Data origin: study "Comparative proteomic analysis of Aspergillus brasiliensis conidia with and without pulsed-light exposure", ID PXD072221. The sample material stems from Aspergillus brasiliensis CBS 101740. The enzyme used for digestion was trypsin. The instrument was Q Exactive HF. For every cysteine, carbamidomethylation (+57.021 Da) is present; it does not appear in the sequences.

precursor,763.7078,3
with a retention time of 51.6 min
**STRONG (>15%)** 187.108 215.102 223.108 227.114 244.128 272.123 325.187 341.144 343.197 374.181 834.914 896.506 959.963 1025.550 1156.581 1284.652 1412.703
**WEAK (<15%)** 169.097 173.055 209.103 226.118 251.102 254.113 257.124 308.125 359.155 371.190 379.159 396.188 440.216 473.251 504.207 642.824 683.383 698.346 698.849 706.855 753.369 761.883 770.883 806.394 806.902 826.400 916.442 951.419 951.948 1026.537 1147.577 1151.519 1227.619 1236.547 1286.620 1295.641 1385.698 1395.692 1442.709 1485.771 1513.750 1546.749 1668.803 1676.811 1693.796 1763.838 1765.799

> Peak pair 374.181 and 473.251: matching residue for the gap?
The spacing of 99.070 matches valine (V), whose residue mass is 99.068.

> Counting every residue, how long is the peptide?
22 residues.

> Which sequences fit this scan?
VDGVSYGAQQGAMEGRPIVFAH
Estimated confidence: confident

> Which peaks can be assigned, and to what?
b3	272.123
b2	215.102
y12	1284.652
y2	227.114
y16++	834.914
y18++	959.963
a4	343.197
y3	374.181
y10	1156.581
y8	896.506
a3	244.128
y13	1412.703
a2	187.108
int. SY-CO	223.108
y9	1025.550
int. SYG	308.125
int. QQ	257.124
y17++	916.442
int. SY	251.102
y14++	770.883
y12++	642.824
y6	683.383
y16-NH3++	826.400
y13++	706.855
y11	1227.619
y15++ iso1	806.902
y4	473.251
b5-H2O	440.216
int. DGVS	359.155
b4	371.190
y2-H2O	209.103
b3-H2O	254.113
y15++	806.394
y14-H2O++	761.883
y13-NH3++ iso1	698.849
y13-NH3	1395.692
y16	1668.803
y13-NH3++	698.346
int. SYGA	379.159
int. DG	173.055

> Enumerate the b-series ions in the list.
b2, b3 and b4.

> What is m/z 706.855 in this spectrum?
What appears at m/z 706.855 is y13++, namely the last 13 residues (QGAMEGRPIVFAH), charge 2+.

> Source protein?
LTD domain-containing protein (ASPBRDRAFT_61553, A0A1L9V2F2), residues 341 to 362.